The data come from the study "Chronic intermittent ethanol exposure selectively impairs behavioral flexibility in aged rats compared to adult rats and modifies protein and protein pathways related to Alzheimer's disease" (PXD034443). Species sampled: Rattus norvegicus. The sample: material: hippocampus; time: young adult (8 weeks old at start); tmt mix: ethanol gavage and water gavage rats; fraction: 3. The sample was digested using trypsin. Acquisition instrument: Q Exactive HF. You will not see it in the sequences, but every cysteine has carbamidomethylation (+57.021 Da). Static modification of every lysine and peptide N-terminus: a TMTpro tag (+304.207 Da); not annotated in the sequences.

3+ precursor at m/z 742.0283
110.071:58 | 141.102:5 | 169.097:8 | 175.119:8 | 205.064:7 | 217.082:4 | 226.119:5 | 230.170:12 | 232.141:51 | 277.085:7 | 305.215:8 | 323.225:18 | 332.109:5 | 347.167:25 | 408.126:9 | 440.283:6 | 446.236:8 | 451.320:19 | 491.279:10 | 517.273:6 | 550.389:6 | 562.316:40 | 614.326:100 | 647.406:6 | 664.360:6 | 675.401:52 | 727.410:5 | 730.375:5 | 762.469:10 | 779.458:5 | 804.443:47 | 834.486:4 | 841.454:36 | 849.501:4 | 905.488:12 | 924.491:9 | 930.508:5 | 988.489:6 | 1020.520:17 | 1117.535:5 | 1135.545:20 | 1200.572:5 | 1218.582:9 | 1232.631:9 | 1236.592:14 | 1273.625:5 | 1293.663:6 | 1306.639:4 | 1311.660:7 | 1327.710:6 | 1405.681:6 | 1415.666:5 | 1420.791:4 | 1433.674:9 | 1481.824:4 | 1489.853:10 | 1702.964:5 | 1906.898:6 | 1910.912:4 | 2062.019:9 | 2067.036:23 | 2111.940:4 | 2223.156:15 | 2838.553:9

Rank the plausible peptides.
  GEAIETDDTM[+15.9949]GGIPAVN[+0.9840]GR, probability 0.99

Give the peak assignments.
internal-PA-CO 141.102, internal-PA 169.097, y1+ 175.119, internal-M[+15.9949]G 205.064, internal-TD 217.082, y2+ 232.141, tag ion 305.215, internal-TDD 332.109, y3+ 347.167, y4+ 446.236, b2+ 491.279, y5+ 517.273, b3+ 562.316, y6+ 614.326, a4+ 647.406, b4+ 675.401, y7+ 727.410, b5+ 804.443, y9+ 841.454, b6+ 905.488, y10-CH4SO+ 924.491, y10+ 988.489, b7+ 1020.520, b8-H2O+ 1117.535, b8+ 1135.545, b9-H2O+ 1218.582, b9+ 1236.592, b12-CH4SO+ 1433.674

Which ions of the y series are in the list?
y1, y2, y3, y4, y5, y6, y7, y9 and y10.

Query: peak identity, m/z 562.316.
m/z 562.316 is b3+: the first 3 residues (GEA), charge 1+.